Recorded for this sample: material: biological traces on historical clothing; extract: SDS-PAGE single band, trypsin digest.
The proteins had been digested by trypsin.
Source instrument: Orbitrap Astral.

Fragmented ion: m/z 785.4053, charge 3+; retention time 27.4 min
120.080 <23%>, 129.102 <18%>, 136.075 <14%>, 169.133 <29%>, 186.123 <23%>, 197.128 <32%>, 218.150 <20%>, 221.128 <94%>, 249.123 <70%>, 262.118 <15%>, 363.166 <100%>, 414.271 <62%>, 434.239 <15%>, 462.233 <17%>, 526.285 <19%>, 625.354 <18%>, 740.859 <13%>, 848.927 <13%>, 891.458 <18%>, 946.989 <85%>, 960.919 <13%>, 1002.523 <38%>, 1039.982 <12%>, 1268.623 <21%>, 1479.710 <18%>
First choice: TFNVPVITDVHEPYQAEPVAK
Est. probability: 90%
Mods: none
Molecular formula: C108H164N26O33
Monoisotopic mass: 2353.1954 Da
Share of listed intensity explained: 88%
Backbone bonds with an ion: 8 of 20
Observed mass: 2353.194 Da
Fragment annotation:
120.080 <23%> Imm-F, 129.102 <18%> y1-H2O, 136.075 <14%> Imm-Y, 169.133 <29%> internal VP-CO, 186.123 <23%> unassigned, 197.128 <32%> internal VP, 218.150 <20%> y2, 221.128 <94%> a2, 249.123 <70%> b2, 262.118 <15%> internal FN, 363.166 <100%> b3, 414.271 <62%> y4, 434.239 <15%> a4, 462.233 <17%> b4, 526.285 <19%> y5-NH3, 625.354 <18%> internal PVITDV, 740.859 <13%> unassigned, 848.927 <13%> y15++, 891.458 <18%> unassigned, 946.989 <85%> y17++, 960.919 <13%> unassigned, 1002.523 <38%> y9, 1039.982 <12%> unassigned, 1268.623 <21%> y11, 1479.710 <18%> unassigned